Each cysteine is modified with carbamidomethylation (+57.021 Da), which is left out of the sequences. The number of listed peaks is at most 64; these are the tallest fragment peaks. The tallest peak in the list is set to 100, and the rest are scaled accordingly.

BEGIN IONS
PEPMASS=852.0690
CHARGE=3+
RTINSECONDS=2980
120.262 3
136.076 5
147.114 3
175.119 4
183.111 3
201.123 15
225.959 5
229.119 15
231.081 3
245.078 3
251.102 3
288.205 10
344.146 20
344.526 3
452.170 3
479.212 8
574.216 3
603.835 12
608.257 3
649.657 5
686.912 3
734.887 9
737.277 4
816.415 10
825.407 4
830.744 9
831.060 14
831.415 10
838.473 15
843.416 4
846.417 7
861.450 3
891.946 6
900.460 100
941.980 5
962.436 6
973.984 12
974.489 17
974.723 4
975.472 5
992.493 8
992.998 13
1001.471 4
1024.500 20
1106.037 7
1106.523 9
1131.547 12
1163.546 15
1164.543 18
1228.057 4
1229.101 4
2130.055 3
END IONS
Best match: VEDYTM[+15.9949]PAYFDRPDNPLPEIR, probability 0.99
Chemical formula: C114H168N28O37S | Error: +0.2 ppm | Intensity explained: 68% | Order not shown by the fragments: P7-A8, F10-D11, R12-D14, N15-E19
Fragment assignments:
175.119: y1
288.205: y2
838.473: y7
603.835: y10^2+
734.887: y12^2+
816.415: y13^2+
900.460: y15^2+
973.984: y16^2+
1024.500: y17^2+
1106.037: y18^2+
1163.546: y19^2+
1228.057: y20^2+
229.119: b2
344.146: b3
608.257: b5
843.416: y14-NH3^2+
891.946: y15-NH3^2+
941.980: y16-CH4SO^2+
1131.547: y19-CH4SO^2+
737.277: b6-H2O
201.123: a2
830.744: parent-CH4SO^3+
245.078: internal ED
136.076: immonium Y
974.489: y16^2+ isotope

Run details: Source species: Scophthalmus maximus. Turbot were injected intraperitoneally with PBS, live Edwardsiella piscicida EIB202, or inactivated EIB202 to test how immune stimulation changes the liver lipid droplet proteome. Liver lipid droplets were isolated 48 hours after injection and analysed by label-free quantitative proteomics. Sample details: material: liver lipid droplets; time: 48 hours post-injection; treatment: PBS injection (control). Protease: trypsin. Setup: Q Exactive HF, HCD.